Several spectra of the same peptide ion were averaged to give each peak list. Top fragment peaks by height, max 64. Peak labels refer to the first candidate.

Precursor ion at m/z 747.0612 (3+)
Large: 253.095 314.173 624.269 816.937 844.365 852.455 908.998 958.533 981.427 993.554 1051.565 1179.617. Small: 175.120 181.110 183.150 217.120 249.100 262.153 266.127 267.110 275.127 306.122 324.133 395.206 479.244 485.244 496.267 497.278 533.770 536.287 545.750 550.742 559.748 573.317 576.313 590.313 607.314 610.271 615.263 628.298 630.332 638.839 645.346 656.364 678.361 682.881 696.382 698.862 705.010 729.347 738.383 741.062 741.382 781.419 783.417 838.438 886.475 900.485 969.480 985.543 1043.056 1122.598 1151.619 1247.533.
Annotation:
ion	m/z
y1 +R	175.120
y2 +S	262.153
y14(2+)	781.419
y15(2+) +A	816.937
y16(2+) +A	852.455
y17(2+) +L	908.998
y18(2+) +V	958.533
y20(2+) +DA	1051.565
b2 +HD	253.095
b3 +A	324.133
b5 +VL	536.287
b7 +AA	678.361
y10-H2O(2+)	590.313
y17-NH3(2+)	900.485
y19-NH3(2+)	985.543
y20-NH3(2+)	1043.056
b3-H2O	306.122
parent-H2O(3+)	741.062
Top hit: HDAVLAAGGLHIIGTERHESR (0.90)
Calculated monoisotopic mass: 2238.1618 Da

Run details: In terms of species, the sample is from Escherichia coli. Peptides were fragmented with HCD.